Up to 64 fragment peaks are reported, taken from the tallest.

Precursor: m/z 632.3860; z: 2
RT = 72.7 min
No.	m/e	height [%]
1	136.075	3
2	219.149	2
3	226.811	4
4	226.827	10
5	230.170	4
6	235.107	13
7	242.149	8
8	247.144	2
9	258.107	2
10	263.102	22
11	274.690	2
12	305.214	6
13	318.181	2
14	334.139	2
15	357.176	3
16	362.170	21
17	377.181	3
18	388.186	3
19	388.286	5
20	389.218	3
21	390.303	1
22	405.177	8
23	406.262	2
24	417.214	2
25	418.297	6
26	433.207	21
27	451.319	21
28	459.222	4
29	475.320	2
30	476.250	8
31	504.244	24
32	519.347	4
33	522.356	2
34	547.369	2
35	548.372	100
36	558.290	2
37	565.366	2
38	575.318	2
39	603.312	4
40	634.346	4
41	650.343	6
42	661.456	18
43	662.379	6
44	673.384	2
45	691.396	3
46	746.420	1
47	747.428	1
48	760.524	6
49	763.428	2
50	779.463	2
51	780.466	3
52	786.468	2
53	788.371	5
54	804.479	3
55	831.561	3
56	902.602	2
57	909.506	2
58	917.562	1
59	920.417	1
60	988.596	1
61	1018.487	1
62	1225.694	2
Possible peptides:
- DFVAAVLPK(tmtpro), 0.99
Modifications: a TMTpro tag on K9
Chemical formula: C54[13C]7H99N11[15N]2O15
Theoretical neutral mass: 1262.7559 Da
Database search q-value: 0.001
Order not fixed by the main ion series: D1-F2
Interpreted peaks: y1 451.319 | y2 548.372 | y3 661.456 | y4 760.524 | y5 831.561 | y6 902.602 | b2 263.102 | b3 362.170 | b4 433.207 | b5 504.244 | b6 603.312 | a2 235.107 | a5 476.250 | a6 575.318 | internal-FV-CO 219.149 | internal-VAA 242.149 | internal-FV 247.144 | internal-FVA 318.181 | internal-FVAA 389.218 | cleaved tag 305.214

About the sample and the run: The proteins had been digested by trypsin. The peptides were measured on Orbitrap Fusion Lumos.